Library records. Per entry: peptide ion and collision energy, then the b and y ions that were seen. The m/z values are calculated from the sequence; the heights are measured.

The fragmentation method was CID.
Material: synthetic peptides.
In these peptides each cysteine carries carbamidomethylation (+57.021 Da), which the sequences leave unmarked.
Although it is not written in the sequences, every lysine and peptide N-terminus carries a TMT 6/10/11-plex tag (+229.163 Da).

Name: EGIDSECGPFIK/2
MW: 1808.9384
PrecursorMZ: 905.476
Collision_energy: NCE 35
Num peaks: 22
359.213 100 b1
376.276 280 y1
416.234 90 b2
489.360 110 y2
529.318 120 b3
636.428 20 y3
644.345 999 b4
731.377 70 b5
733.481 160 y4
790.502 230 y5
860.420 290 b6
950.533 240 y6
1020.451 130 b7
1077.472 130 b8
1079.576 70 y7
1166.608 819 y8
1174.525 10 b9
1281.635 160 y9
1321.593 150 b10
1394.719 20 y10
1434.677 240 b11
1451.740 140 y11

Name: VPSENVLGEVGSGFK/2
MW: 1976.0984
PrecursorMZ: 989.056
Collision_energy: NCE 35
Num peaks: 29
329.239 230 b1
376.276 80 y1
513.323 20 b3
523.344 40 y2
580.366 100 y3
642.366 80 b4
667.398 90 y4
668.377 20 y11^2
724.419 400 y5
756.409 100 b5
823.488 270 y6
824.941 220 y14^2
855.477 150 b6
952.530 80 y7
968.561 170 b7
1009.552 350 y8
1025.583 40 b8
1122.636 300 y9
1154.625 180 b9
1221.704 60 y10
1253.694 150 b10
1310.715 40 b11
1335.747 120 y11
1397.747 40 b12
1454.769 20 b13
1464.790 20 y12
1551.822 20 y13
1601.837 60 b14
1648.874 999 y14

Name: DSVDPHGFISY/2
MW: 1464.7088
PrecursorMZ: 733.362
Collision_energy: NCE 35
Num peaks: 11
440.722 20 b6^2
469.232 60 b7^2
542.767 160 b8^2
586.287 10 y5
599.309 180 b9^2
642.825 100 b10^2
646.325 999 b4
723.346 20 y6
820.399 679 y7
880.436 50 b6
937.458 10 b7

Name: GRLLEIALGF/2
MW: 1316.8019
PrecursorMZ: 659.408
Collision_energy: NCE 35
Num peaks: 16
223.108 50 y2
336.192 30 y3
399.755 370 b5^2
443.293 20 b2
456.297 280 b6^2
491.816 999 b7^2
520.313 30 y5
548.358 939 b8^2
556.377 10 b3
576.869 629 b9^2
669.461 30 b4
798.503 130 b5
911.588 100 b6
982.625 310 b7
1095.709 90 b8
1152.730 40 b9

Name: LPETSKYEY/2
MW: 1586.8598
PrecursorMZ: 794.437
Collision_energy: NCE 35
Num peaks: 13
343.254 340 b1
557.847 70 b6^2
569.350 80 b3
623.314 70 y8^2
639.379 100 b7^2
670.397 20 b4
703.900 300 b8^2
757.429 10 b5
831.445 20 y4
918.477 50 y5
1019.525 140 y6
1148.567 20 y7
1245.620 999 y8

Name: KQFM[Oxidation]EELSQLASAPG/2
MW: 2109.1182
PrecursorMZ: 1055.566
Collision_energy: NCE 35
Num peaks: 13
690.883 44 b7^2
734.400 29 b8^2
798.429 250 b9^2
854.971 323 b10^2
862.555 29 b3
890.489 999 b11^2
934.005 588 b12^2
969.524 529 b13^2
1009.591 15 b4
1018.050 29 b14^2
1138.633 15 b5
1267.676 15 b6
1380.760 29 b7

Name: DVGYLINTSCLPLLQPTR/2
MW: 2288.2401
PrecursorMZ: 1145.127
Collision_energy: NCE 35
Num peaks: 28
345.197 140 b1
373.219 90 y3
444.266 130 b2
501.278 320 y4
614.362 70 y5
664.350 629 b4
727.446 30 y6
777.434 739 b5
824.499 609 y7
890.518 509 b6
937.583 160 y8
1004.561 280 b7
1097.614 150 y9
1105.609 100 b8
1184.646 380 y10
1192.641 70 b9
1285.693 350 y11
1352.672 150 b10
1399.736 999 y12
1465.756 350 b11
1512.820 569 y13
1562.809 10 b12
1625.904 370 y14
1675.893 70 b13
1788.968 200 y15
1845.989 280 y16
1917.035 120 b15
1945.057 180 y17

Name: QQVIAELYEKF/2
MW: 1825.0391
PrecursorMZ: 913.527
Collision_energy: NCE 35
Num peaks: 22
358.229 230 b1
486.287 420 b2
523.344 280 y2
529.292 10 y6^2
585.356 529 b3
621.353 10 y8^2
652.387 160 y3
698.440 460 b4
734.916 40 y10^2
769.477 320 b5
815.450 360 y4
830.987 999 b10^2
898.520 270 b6
928.534 290 y5
1011.604 270 b7
1057.577 260 y6
1128.614 619 y7
1174.667 130 b8
1241.698 490 y8
1303.710 280 b9
1340.766 230 y9
1468.825 170 y10

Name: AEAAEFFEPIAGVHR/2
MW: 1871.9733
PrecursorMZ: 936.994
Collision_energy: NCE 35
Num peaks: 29
301.207 70 b1
312.178 20 y2
411.246 10 y3
430.250 310 b2
468.268 50 y4
501.287 260 b3
539.305 60 y5
572.324 270 b4
652.389 10 y6
701.367 529 b5
749.442 999 y7
786.894 30 y14^2
848.435 430 b6
849.938 150 b14^2
878.484 200 y8
995.504 290 b7
1025.553 340 y9
1124.546 769 b8
1172.621 480 y10
1221.599 30 b9
1301.664 230 y11
1334.683 70 b10
1372.701 230 y12
1405.720 70 b11
1443.738 260 y13
1462.742 40 b12
1561.810 90 b13
1572.781 130 y14
1698.869 130 b14

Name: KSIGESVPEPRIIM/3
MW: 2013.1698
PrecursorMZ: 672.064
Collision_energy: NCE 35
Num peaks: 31
294.218 20 b1^2
337.734 30 b2^2
379.715 10 y6^2
394.276 70 b3^2
422.786 30 b4^2
428.241 70 y7^2
487.308 260 b5^2
521.292 70 y9^2
530.824 649 b6^2
532.328 60 y4
580.358 759 b7^2
585.813 40 y10^2
587.428 50 b1
614.324 30 y11^2
629.380 999 y5
693.406 909 b9^2
741.932 10 b10^2
758.423 20 y6
787.544 20 b3
819.983 10 b11^2
844.566 20 b4
855.476 370 y7
876.525 30 b12^2
933.067 20 b13^2
954.544 30 y8
973.608 20 b5
1041.576 60 y9
1060.640 80 b6
1159.709 80 b7
1170.619 10 y10
1227.640 40 y11

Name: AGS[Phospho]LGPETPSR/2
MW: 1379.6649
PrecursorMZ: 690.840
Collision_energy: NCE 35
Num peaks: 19
262.151 30 y2
301.207 70 b1
358.229 70 b2
359.204 260 y3
428.730 40 y8^2
460.251 999 y4
512.229 90 y9^2
525.227 50 b3
540.740 340 y10^2
589.294 50 y5
638.311 50 b4
695.333 50 b5
743.368 420 y7
856.452 789 y8
921.428 529 b7
1022.476 40 b8
1023.451 30 y9
1119.528 20 b9
1206.561 40 b10